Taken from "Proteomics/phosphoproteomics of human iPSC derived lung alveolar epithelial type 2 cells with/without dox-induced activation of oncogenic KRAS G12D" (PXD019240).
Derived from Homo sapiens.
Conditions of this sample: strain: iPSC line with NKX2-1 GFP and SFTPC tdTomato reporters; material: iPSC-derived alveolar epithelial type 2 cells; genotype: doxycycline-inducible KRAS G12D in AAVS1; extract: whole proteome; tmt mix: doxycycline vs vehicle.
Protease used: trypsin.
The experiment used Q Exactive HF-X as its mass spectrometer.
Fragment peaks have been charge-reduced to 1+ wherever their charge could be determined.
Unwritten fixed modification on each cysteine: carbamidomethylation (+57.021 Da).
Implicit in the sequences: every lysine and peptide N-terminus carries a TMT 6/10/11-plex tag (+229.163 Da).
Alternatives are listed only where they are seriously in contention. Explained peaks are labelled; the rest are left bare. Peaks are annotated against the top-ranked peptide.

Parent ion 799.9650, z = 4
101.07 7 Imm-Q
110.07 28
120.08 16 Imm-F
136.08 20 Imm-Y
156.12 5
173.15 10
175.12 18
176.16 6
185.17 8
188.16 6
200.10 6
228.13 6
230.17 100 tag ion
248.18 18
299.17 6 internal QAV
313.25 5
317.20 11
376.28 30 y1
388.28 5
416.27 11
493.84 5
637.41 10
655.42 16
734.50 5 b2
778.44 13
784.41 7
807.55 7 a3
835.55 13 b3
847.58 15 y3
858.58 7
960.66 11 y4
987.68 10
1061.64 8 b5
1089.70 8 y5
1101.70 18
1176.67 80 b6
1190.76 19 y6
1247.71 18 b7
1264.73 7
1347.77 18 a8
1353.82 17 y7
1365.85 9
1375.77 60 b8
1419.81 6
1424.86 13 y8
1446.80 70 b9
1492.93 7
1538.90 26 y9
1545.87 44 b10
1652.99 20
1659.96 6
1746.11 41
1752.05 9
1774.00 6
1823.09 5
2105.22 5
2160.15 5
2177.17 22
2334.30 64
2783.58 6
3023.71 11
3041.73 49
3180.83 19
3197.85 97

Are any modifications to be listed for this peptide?
No, none to report.

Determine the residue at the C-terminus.
Lysine, i.e. K.

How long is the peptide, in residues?
It contains 20 residues.

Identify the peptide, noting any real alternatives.
FKTPEDAQAVINAYTEINKK (almost certain)

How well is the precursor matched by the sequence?
We calculate m/z 799.9651, so the error is -0.2 ppm.